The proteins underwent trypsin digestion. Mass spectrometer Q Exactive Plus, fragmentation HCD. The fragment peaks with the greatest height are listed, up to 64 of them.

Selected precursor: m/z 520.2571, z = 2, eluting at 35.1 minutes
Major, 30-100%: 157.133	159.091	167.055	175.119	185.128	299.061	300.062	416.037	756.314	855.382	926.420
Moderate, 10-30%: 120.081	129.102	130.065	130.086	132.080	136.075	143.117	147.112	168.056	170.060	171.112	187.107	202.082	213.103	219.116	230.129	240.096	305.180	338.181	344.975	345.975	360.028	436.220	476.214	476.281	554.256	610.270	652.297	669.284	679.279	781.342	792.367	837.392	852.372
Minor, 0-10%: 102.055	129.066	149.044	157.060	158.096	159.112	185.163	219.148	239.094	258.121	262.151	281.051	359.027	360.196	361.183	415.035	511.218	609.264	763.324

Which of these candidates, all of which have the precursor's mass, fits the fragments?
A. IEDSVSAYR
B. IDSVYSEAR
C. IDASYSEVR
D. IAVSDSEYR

Option D, IAVSDSEYR.

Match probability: 99%
Fragment matches:
- 175.119: y1 +R
- 338.181: y2 +Y
- 554.256: y4 +SE
- 669.284: y5 +D
- 756.314: y6 +S
- 855.382: y7 +V
- 926.420: y8 +A
- 185.128: b2 +IA
- 157.133: a2
- 102.055: immonium E
- 136.075: immonium Y